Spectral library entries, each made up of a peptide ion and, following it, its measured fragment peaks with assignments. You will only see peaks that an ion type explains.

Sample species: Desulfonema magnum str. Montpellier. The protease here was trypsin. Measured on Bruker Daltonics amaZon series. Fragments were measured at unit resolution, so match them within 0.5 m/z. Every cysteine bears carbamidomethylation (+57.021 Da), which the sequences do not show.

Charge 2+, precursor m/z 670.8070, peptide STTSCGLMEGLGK
203.97 (rel. 74) [y(2)]
317.16 (rel. 21) [y(3)]
374.27 (rel. 61) [y(4)]
503.32 (rel. 32) [y(5)]
519.08 (rel. 26) [b(5)-H2O]
567.78 (rel. 100) [y(11)-H2O++]
576.70 (rel. 61) [y(11)++]
634.36 (rel. 59) [y(6)]
689.27 (rel. 11) [b(7)-H2O]
804.54 (rel. 97) [y(8)]
964.47 (rel. 36) [y(9)]
967.38 (rel. 21) [b(9)]
1051.64 (rel. 14) [y(10)]
1137.63 (rel. 66) [b(11)]
1152.50 (rel. 8) [y(11)]
Probability: 99%

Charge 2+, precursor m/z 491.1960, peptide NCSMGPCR
247.00 (rel. 4) [a(2)]
257.86 (rel. 13) [b(2)-NH3]
274.96 (rel. 87) [b(2)]
335.15 (rel. 3) [y(2)]
362.10 (rel. 22) [b(3)]
432.23 (rel. 34) [y(3)]
434.14 (rel. 26) [y(7)++]
482.33 (rel. 90) [precursor-H2O++]
533.07 (rel. 24) [b(5)-NH3]
550.11 (rel. 21) [b(5)]
620.26 (rel. 35) [y(5)]
689.31 (rel. 20) [y(6)-H2O]
707.30 (rel. 100) [y(6)]
807.22 (rel. 5) [b(7)]
Probability: 99%

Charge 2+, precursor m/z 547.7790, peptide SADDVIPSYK
159.01 (rel. 3) [b(2)]
371.05 (rel. 6) [b(4)-H2O]
389.15 (rel. 9) [b(4)]
470.14 (rel. 15) [b(5)-H2O]
488.16 (rel. 39) [b(5)]
494.29 (rel. 88) [y(4)]
583.22 (rel. 19) [b(6)-H2O]
601.27 (rel. 100) [b(6)]
607.31 (rel. 91) [y(5)]
706.41 (rel. 10) [y(6)]
821.49 (rel. 12) [y(7)]
936.59 (rel. 18) [y(8)]
Probability: 99%

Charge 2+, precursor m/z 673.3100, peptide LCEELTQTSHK
266.11 (rel. 8) [y(2)-H2O]
371.25 (rel. 16) [y(3)]
472.20 (rel. 31) [y(4)]
532.27 (rel. 31) [b(4)]
600.30 (rel. 34) [y(5)]
617.24 (rel. 40) [y(10)++]
628.28 (rel. 10) [b(5)-NH3]
645.30 (rel. 35) [b(5)]
664.34 (rel. 100) [precursor-H2O++]
683.44 (rel. 6) [y(6)-H2O]
701.39 (rel. 58) [y(6)]
728.29 (rel. 25) [b(6)-H2O]
746.51 (rel. 8) [b(6)]
943.53 (rel. 6) [y(8)]
975.45 (rel. 5) [b(8)]
1072.60 (rel. 56) [y(9)]
1181.47 (rel. 7) [b(10)-H2O]
1199.63 (rel. 22) [b(10)]
Probability: 99%

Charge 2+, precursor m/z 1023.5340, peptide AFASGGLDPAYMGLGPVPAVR
274.18 (rel. 4) [y(2)]
442.36 (rel. 60) [y(4)]
473.25 (rel. 6) [b(6)-H2O]
576.29 (rel. 7) [a(7)]
586.40 (rel. 13) [b(7)-H2O]
604.35 (rel. 14) [b(7)]
638.51 (rel. 21) [y(6)]
695.48 (rel. 100) [y(7)]
701.35 (rel. 15) [b(8)-H2O]
719.40 (rel. 88) [b(8)]
808.57 (rel. 17) [y(8)]
835.48 (rel. 10) [y(17)++]
865.60 (rel. 67) [y(9)]
878.92 (rel. 17) [y(18)++]
887.53 (rel. 48) [b(10)]
914.78 (rel. 12) [y(19)++]
996.71 (rel. 35) [y(10)]
1050.66 (rel. 33) [b(11)]
1051.66 (rel. 4) [b(11) M+1]
1181.66 (rel. 42) [b(12)]
1327.88 (rel. 55) [y(13)]
1334.70 (rel. 4) [b(14)-NH3]
1351.80 (rel. 59) [b(14)]
1408.80 (rel. 22) [b(15)]
1442.88 (rel. 38) [y(14)]
1604.90 (rel. 52) [b(17)]
1872.10 (rel. 14) [b(20)]
Probability: 99%

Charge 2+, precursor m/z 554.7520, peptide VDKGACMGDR
174.88 (rel. 9) [y(1)]
215.01 (rel. 6) [b(2)]
325.18 (rel. 5) [b(3)-H2O]
326.19 (rel. 16) [b(3)-NH3]
343.24 (rel. 7) [b(3)]
347.21 (rel. 9) [y(3)]
383.81 (rel. 5) [y(7)++]
447.73 (rel. 100) [y(8)++]
478.24 (rel. 4) [y(4)]
505.26 (rel. 11) [y(9)++]
545.84 (rel. 98) [precursor-H2O++]
613.41 (rel. 5) [b(6)-H2O]
614.21 (rel. 5) [b(6)-NH3]
631.33 (rel. 4) [b(6)]
638.21 (rel. 6) [y(5)]
709.44 (rel. 16) [y(6)]
762.38 (rel. 3) [b(7)]
766.33 (rel. 80) [y(7)]
801.41 (rel. 4) [b(8)-H2O]
894.53 (rel. 7) [y(8)]
934.47 (rel. 19) [b(9)]
Probability: 99%